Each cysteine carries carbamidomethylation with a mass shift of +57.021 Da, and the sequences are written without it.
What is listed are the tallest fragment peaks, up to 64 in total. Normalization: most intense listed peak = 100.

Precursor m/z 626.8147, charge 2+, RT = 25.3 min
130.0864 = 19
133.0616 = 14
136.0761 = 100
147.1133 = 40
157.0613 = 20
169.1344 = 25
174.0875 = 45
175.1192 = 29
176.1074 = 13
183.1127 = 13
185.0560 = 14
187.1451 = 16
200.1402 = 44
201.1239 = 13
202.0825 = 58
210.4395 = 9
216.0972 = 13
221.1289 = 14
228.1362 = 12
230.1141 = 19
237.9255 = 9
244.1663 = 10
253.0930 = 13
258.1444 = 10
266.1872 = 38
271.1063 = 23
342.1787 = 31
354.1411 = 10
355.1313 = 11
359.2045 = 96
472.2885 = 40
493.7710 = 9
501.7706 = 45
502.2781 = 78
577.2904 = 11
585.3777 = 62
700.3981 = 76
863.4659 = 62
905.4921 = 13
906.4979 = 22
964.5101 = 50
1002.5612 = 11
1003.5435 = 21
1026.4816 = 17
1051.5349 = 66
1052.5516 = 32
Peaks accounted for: 175.1192: y1; 359.2045: y3; 472.2885: y4; 585.3777: y5; 700.3981: y6; 863.4659: y7; 964.5101: y8; 1051.5349: y9; 202.0825: b2; 342.1787: y3-NH3; 185.0560: b2-NH3; 271.1063: b3-H2O; 174.0875: a2; 136.0761: immonium Y
Candidate: NSSTYDIIPSR
Confidence in the match: 0.99
Formula: C53H85N15O20; Calculated monoisotopic mass: 1251.6095 Da; Mass error: +4.2 ppm; Explained intensity: 54%; Bond coverage: 8 of 10; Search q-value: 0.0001; Neutral mass: 1251.615 Da

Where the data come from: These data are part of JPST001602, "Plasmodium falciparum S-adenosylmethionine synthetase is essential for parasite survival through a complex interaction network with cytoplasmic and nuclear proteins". Conditions of this sample: organism: Plasmodium falciparum; strain: NF54; extract: streptavidin pull-down of biotinylated proteins; method: nanoLC-MS/MS Orbitrap Exploris 480 DDA positive mode. Digest: trypsin. The peptide ions were fragmented by HCD.